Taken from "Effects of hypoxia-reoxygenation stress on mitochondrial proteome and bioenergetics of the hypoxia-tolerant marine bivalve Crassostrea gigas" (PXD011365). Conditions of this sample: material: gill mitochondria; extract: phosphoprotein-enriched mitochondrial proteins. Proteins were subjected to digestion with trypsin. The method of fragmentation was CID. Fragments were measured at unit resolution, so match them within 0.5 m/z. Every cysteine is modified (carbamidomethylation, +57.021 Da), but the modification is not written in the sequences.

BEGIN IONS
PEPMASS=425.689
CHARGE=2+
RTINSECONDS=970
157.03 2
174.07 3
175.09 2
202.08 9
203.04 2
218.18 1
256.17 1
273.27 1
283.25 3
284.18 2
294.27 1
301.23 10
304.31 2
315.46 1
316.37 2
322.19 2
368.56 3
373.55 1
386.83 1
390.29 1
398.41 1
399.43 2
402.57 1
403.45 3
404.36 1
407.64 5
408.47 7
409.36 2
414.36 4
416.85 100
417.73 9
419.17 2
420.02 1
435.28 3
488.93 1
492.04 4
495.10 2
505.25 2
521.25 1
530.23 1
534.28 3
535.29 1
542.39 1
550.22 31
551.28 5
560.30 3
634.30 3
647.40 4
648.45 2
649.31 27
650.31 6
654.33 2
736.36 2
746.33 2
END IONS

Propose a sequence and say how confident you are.
1) NSVDMER - 99%

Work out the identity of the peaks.
416.85,precursor-H2O 2+
550.22,y4
649.31,y5
301.23,b3
202.08,b2
650.31,y5 M+1
551.28,y4 M+1
435.28,y3
283.25,b3-H2O
174.07,a2
304.31,y2

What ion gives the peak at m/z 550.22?
Ion y4 is the peak at m/z 550.22: the last 4 residues (DMER), charge 1+.

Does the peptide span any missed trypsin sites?
None present.